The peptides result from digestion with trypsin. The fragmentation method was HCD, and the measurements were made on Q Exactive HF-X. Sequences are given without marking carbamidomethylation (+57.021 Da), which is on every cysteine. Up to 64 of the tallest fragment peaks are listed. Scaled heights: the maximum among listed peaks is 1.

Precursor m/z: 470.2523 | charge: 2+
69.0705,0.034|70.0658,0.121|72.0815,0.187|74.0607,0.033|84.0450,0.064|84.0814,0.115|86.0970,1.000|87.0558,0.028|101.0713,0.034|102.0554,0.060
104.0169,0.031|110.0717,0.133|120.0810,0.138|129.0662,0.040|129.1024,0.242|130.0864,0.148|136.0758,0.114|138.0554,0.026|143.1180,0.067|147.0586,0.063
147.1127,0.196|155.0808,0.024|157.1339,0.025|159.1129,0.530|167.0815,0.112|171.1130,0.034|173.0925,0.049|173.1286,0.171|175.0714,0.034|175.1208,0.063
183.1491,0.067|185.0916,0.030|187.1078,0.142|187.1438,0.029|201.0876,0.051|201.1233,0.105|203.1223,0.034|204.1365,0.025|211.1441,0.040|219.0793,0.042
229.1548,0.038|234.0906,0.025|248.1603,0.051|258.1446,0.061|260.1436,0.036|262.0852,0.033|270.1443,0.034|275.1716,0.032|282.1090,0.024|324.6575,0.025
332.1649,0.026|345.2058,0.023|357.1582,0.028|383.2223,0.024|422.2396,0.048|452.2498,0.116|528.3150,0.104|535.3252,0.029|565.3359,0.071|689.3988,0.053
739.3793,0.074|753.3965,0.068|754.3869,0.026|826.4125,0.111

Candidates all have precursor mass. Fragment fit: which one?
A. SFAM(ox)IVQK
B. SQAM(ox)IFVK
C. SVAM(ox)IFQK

Answer: C, SVAM(ox)IFQK.

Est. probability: 0.99
Marked peaks: 72.0815 imm. V; 84.0450 imm. Q-NH3; 84.0814 imm. K-NH3; 86.0970 imm. L/I; 101.0713 imm. Q; 120.0810 imm. F; 129.1024 y1-H2O; 130.0864 y1-NH3; 143.1180 internal-VA-CO; 147.1127 y1; 159.1129 a2; 171.1130 internal-VA; 187.1078 b2; 219.0793 internal-AM(ox); 258.1446 b3; 275.1716 y2; 332.1649 internal-AM(ox)I; 422.2396 y3; 535.3252 y4; 689.3988 y6-CH4SO; 753.3965 y6